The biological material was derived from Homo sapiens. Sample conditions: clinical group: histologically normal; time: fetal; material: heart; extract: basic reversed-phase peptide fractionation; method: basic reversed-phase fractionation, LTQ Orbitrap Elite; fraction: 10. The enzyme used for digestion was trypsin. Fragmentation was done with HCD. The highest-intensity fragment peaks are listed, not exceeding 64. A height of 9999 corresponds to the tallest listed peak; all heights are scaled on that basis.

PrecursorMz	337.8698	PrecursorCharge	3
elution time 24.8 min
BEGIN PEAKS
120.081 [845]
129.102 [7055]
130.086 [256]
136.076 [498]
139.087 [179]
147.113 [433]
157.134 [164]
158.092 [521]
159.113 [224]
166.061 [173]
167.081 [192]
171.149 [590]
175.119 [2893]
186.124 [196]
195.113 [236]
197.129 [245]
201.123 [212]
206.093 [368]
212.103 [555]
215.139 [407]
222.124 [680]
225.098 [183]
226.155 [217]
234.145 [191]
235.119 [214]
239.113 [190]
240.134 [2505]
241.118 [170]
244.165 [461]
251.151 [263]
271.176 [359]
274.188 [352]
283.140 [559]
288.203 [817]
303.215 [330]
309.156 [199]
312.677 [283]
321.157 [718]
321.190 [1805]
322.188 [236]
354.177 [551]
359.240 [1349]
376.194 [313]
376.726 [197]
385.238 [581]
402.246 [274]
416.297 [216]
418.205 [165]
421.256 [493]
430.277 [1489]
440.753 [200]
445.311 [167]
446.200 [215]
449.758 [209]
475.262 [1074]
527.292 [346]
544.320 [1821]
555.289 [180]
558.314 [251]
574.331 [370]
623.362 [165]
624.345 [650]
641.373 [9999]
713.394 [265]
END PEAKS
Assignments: y1 175.119, y2 288.203, y3 359.240, y4 430.277, y5 544.320, y6 641.373, y6^2+ 321.190, y7^2+ 385.238, y8^2+ 449.758, y1-17 158.092, y2-17 271.176, y5-17 527.292, y6-17 624.345, y6-17^2+ 312.677, y7-17^2+ 376.726, a2 215.139, int. PN 212.103, int. KP 226.155, int. PNA 283.140, int. PNAA 354.177
Proposed sequence: LQ[+0.9840]KPNAAIR
Conf.: 0.99
Modifications: deamidation on Q2
Molecular formula: C44H78N14O13
Explained intensity: 53%
Bonds covered: 8 of 8
Measured neutral mass: 1010.588 Da